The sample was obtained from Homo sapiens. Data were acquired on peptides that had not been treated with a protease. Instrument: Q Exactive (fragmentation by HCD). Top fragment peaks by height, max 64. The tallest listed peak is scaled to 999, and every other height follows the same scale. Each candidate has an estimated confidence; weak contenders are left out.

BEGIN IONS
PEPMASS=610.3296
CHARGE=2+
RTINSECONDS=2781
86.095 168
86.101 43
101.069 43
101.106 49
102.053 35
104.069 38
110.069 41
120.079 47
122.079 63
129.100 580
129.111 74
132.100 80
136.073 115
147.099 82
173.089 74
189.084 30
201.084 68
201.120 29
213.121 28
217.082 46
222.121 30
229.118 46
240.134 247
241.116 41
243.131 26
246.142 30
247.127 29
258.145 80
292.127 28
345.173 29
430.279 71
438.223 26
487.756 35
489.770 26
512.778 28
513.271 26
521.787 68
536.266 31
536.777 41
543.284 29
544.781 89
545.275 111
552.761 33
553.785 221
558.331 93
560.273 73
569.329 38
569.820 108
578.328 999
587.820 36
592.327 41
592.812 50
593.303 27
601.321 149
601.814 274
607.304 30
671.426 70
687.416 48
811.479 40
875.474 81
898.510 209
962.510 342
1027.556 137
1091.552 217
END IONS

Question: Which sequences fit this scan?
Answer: KESGM(ox)LGRVNL (99%)

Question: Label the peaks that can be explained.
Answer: L/I immonium at 86.095, a1 at 101.106, E immonium at 102.053, y1 at 132.100, y2-NH3 at 229.118, b2-H2O at 240.134, b2-NH3 at 241.116, y2 at 246.142, b2 at 258.145, b3 at 345.173, b8++ at 438.223, b9++ at 487.756, b10-NH3++ at 536.266, b10++ at 544.781, y5 at 558.331, parent-CH4SO++ at 578.328, parent-H2O++ at 601.321, parent-NH3++ at 601.814, y6 at 671.426, y8-CH4SO at 811.479, y8 at 875.474, y9-CH4SO at 898.510, y9 at 962.510, y10-CH4SO at 1027.556, y10 at 1091.552

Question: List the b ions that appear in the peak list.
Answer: b2, b3, b8, b9 and b10.

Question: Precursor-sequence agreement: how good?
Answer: Compared with the calculated m/z (610.3268), the error amounts to +4.6 ppm.